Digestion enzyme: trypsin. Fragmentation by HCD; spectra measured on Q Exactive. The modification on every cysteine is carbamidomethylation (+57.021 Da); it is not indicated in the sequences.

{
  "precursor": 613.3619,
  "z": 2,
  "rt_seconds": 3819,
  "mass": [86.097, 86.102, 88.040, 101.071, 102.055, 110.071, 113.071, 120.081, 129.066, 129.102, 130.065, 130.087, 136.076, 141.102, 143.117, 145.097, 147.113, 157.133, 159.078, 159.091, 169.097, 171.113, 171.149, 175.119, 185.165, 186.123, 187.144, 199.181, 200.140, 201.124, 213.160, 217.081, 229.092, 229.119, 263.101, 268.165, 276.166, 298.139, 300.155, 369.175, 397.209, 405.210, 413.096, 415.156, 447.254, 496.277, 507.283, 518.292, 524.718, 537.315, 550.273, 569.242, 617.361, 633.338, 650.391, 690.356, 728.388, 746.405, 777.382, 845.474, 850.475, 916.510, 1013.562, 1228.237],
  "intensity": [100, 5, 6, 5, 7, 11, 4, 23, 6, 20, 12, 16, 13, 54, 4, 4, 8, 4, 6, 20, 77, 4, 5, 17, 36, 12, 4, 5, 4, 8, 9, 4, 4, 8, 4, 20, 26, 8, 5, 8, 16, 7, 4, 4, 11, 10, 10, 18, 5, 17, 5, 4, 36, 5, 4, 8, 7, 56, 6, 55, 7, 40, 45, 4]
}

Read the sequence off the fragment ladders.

The uncharged mass of the precursor at m/z 613.3619 (2+) is 1224.709 Da.

y-ion series, C-terminus onward, starting at 19.018 (water plus a proton):
y1 175.119: +156.101 = R
y2 276.166: +101.047 = T
y3 405.210: +129.044 = E
y4 518.292: +113.082 = L/I
y5 617.361: +99.069 = V
y6 746.405: +129.044 = E
y7 845.474: +99.069 = V
y8 916.510: +71.036 = A
y9 1013.562: +97.052 = P
Step from the last y ion to MH+: 212.15 = a gap (could be L/I + V, in either order)

Result: (212.15 Da)PAVEVLETR, incomplete where a mass is shown. I and L are not distinguished.

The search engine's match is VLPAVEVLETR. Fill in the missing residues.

- VL: calculated 212.152, observed 212.15
Calculated mass 1224.708 Da; observed 1224.709 Da.

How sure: 0.99
Fragment matches: {"86.097": "imm. L/I", "169.097": "int. PA", "746.405": "y6", "845.474": "y7", "141.102": "int. PA-CO", "1013.562": "y9", "916.510": "y8", "185.165": "a2", "617.361": "y5", "276.166": "y2", "268.165": "int. PAV", "518.292": "y4", "175.119": "y1", "397.209": "int. PAVE", "507.283": "y9++", "496.277": "int. PAVEV", "213.160": "b2", "201.124": "int. VE-CO", "229.119": "int. VE", "728.388": "y6-H2O", "405.210": "y3", "102.055": "imm. E", "300.155": "int. AVE", "143.117": "int. AV-CO", "171.113": "int. AV"}